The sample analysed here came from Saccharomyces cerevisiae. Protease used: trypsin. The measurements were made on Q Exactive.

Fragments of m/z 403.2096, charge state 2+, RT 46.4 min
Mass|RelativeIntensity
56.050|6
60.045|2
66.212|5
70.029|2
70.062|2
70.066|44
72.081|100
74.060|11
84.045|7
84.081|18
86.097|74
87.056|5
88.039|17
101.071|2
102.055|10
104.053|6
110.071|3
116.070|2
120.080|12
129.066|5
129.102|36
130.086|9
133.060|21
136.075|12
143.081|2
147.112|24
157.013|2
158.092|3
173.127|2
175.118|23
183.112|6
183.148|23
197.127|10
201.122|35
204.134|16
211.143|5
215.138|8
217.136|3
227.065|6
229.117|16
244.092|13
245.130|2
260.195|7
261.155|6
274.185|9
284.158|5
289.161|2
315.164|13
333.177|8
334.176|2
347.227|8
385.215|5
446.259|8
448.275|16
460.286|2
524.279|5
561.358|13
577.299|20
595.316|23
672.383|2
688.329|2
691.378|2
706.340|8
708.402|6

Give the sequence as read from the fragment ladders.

The precursor is at m/z 403.2096, its charge is 2+, and its neutral mass is 804.405 Da.

For the y series, read from the C-terminus and start from water plus a proton (19.018):
y1 147.112: +128.094 = K
y2 204.134: +57.022 = G
y3 333.177: +129.043 = E
y4 446.259: +113.082 = L/I
y5 577.299: +131.040 = M
y6 706.340: +129.041 = E
Going from the last y ion to the whole peptide (MH+): 99.07 = V

The peptide VEMLEGK is the match, with a theoretical mass of 804.405 Da. The masses do not tell L from I, so that choice is not read from the ladders.

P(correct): 0.99
Ion assignments:
72.081 → Imm-V
84.045 → Imm-E-H2O
84.081 → Imm-K-NH3
86.097 → Imm-L/I
102.055 → Imm-E
104.053 → Imm-M
129.102 → y1-H2O
130.086 → y1-NH3
147.112 → y1
201.122 → a2
204.134 → y2
217.136 → int ML-CO
229.117 → b2
245.130 → int ML
315.164 → y3-H2O
333.177 → y3
446.259 → y4
577.299 → y5
688.329 → y6-H2O
706.340 → y6